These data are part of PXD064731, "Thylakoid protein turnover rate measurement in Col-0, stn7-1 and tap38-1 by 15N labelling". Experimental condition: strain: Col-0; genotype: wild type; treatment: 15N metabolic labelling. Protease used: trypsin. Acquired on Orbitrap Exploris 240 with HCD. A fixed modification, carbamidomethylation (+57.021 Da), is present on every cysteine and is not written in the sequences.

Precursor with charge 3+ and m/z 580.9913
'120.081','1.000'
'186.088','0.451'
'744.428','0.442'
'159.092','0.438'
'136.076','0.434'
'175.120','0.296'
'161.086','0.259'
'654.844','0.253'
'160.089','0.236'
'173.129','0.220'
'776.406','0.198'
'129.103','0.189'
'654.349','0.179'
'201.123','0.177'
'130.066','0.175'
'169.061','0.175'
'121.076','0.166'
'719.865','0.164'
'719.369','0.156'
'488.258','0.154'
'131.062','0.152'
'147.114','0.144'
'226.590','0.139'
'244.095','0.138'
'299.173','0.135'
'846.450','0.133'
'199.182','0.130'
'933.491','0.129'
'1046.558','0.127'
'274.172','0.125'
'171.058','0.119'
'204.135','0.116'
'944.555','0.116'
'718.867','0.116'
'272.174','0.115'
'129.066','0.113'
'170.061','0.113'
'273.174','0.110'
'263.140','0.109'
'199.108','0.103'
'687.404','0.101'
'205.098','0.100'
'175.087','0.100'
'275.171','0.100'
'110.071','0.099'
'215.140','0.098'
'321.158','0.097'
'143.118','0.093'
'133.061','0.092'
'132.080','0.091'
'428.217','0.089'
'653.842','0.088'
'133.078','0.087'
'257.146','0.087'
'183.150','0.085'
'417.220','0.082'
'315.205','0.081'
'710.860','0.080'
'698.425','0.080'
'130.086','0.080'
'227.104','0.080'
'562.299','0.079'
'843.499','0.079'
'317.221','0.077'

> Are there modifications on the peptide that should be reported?
No modifications to list.

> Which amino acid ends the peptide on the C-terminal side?
The residue is lysine (K).

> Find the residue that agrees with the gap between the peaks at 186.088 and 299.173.
The separation is 113.085, consistent with leucine or isoleucine (L/I) at residue mass 113.084.

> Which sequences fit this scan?
#1 GQILADGAATVGGELALGK (99%)

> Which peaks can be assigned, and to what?
y1-H2O = 129.10, y1-NH3 = 130.09, y1 = 147.11, b2-NH3 = 169.06, b2 = 186.09, y2 = 204.14, b3 = 299.17, y3 = 317.22, y7 = 687.40, y8 = 744.43, y9 = 843.50

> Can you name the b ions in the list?
b2 and b3.